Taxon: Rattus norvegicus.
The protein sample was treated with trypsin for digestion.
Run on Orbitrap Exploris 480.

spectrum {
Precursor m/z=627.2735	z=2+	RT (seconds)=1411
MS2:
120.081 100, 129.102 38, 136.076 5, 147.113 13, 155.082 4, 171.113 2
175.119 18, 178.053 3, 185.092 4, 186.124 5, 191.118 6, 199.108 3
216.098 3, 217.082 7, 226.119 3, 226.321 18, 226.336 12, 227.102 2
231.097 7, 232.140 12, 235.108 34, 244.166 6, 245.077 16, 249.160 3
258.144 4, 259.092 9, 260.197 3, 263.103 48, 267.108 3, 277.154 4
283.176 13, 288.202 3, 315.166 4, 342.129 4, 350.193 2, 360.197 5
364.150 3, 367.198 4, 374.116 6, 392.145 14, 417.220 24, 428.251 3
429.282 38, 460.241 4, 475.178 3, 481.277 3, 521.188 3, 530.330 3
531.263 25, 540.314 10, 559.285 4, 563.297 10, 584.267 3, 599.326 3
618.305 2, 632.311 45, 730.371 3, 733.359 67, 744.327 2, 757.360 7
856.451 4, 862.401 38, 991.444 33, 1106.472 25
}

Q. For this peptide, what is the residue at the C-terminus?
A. Arginine, symbol R.

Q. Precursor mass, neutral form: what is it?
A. The value is 1252.532 Da, the product of (m/z − 1.00728) and 2.

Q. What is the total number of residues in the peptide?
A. Length: 11 residues.

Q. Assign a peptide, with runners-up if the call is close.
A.
- FDEETTNGQGR: 0.99

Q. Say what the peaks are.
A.
120.081,imm(F)
733.359,y7
263.103,b2
632.311,y6
862.401,y8
235.108,a2
991.444,y9
531.263,y5
1106.472,y10
417.220,y4
175.119,y1
245.077,int DE
392.145,b3
232.140,y2
259.092,int EE
231.097,int ET
217.082,int DE-CO
360.197,y3
521.188,b4
364.150,a3
216.098,int TN

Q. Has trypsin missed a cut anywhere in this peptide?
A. No, none.

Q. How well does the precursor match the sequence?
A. +0.3 ppm, based on a calculated m/z of 627.2733.